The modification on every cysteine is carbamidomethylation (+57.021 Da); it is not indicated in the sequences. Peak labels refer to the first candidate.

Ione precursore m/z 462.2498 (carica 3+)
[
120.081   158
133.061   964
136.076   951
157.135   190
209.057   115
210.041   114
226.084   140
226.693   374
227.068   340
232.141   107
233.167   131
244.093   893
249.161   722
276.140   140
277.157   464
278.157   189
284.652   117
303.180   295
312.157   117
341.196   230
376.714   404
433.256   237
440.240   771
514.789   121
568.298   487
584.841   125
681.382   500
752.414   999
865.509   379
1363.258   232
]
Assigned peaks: 136.076 -> immonium Y | 226.084 -> b2-H2O | 227.068 -> b2-NH3 | 232.141 -> y2 | 244.093 -> b2 | 249.161 -> int LY-CO | 276.140 -> y5-NH3^2 | 277.157 -> int LY | 284.652 -> y5^2 | 303.180 -> y3 | 341.196 -> y6^2 | 376.714 -> y7^2 | 433.256 -> y8^2 | 440.240 -> y4 | 514.789 -> y9^2 | 568.298 -> y5 | 681.382 -> y6 | 752.414 -> y7 | 865.509 -> y8
Match: DQLYLALQHAGR
Est. probability: 99%
Chemical formula: C61H97N19O18
Calculated monoisotopic mass: 1383.7259 Da
Precursor mass error: +1.2 ppm
Share of listed intensity explained: 75%
Bonds covered: 9 of 11
Measured neutral mass: 1383.728 Da
Order not fixed by the main ion series: D1-Q2, G11-R12

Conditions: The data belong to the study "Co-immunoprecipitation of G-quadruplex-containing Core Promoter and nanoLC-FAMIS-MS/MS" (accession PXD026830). The sample is from Homo sapiens. The sample: strain: HEK293T; material: nuclear extract; extract: pull-down with biotinylated G4-containing core promoter DNA; treatment: vehicle (DMSO). The peptides result from digestion with trypsin. Acquisition: HCD on Orbitrap Exploris 480.